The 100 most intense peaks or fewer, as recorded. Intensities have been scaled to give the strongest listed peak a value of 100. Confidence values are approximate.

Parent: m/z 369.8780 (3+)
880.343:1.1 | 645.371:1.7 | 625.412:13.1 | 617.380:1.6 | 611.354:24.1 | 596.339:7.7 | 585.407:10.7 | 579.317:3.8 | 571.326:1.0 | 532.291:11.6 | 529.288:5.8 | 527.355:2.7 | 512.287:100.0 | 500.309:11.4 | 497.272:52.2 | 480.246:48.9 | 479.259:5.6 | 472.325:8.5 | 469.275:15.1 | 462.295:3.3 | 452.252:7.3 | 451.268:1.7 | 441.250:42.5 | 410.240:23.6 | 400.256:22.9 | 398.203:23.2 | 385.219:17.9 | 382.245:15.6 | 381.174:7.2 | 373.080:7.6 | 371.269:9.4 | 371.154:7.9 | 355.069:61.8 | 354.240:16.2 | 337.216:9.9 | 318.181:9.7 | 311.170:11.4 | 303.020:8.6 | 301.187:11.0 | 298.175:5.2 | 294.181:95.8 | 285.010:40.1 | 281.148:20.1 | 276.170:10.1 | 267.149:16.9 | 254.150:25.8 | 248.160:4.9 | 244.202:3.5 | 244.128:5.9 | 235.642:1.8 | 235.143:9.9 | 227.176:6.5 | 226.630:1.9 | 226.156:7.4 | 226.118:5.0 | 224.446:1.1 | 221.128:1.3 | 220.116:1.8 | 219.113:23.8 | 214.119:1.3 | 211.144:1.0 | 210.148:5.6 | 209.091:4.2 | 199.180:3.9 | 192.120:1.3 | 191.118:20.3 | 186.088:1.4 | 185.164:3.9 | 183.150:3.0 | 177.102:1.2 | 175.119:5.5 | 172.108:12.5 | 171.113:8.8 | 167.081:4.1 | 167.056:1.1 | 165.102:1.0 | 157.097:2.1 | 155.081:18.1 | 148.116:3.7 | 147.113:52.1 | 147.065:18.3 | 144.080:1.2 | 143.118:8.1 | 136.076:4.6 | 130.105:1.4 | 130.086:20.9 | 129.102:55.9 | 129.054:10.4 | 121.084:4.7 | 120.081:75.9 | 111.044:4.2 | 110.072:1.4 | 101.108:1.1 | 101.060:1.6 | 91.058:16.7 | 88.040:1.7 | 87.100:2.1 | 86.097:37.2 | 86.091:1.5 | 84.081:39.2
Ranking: {"DKPGVVAFFK": 0.99}
Mods: none
Formula: C54H82N12O13
Theoretical neutral mass: 1106.6124 Da
Explained intensity: 61%
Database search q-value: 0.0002
Protein match: General alpha-glucoside permease (SMACR_01886, A0A8S8ZVH3)
Species: Sordaria macrospora
Stretches of unproven order: D1-K2, P3-G4
Fragment matches:
84.081	Imm-K-NH3
88.040	a1
101.108	Imm-K
120.081	Imm-F
121.084	Imm-F iso1
129.102	y1-H2O
130.086	y1-NH3
130.105	y1-H2O iso1
143.118	internal-VA-CO
147.113	y1
148.116	y1 iso1
155.081	internal-PG
157.097	internal-GV
171.113	internal-VA
191.118	internal-AF-CO
192.120	internal-AF-CO iso1
219.113	internal-AF
220.116	internal-AF iso1
221.128	y3++
226.118	b2-H2O
226.156	internal-KP
244.128	b2
254.150	internal-PGV
276.170	y2-H2O
294.181	y2
318.181	internal-VAF
381.174	b4-NH3
382.245	internal-KPGV
398.203	b4
441.250	y3
469.275	a5
479.259	b5-H2O
480.246	b5-NH3
497.272	b5
512.287	y4
571.326	internal-PGVVAF
579.317	b6-NH3
596.339	b6
611.354	y5

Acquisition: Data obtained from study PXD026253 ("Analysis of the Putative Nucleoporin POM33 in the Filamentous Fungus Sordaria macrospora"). The biological material was derived from Sordaria macrospora. Proteolysis was carried out with trypsin. Instrument: Q Exactive HF. Fragment m/z values are singly charged equivalents where a charge could be assigned, and as recorded otherwise.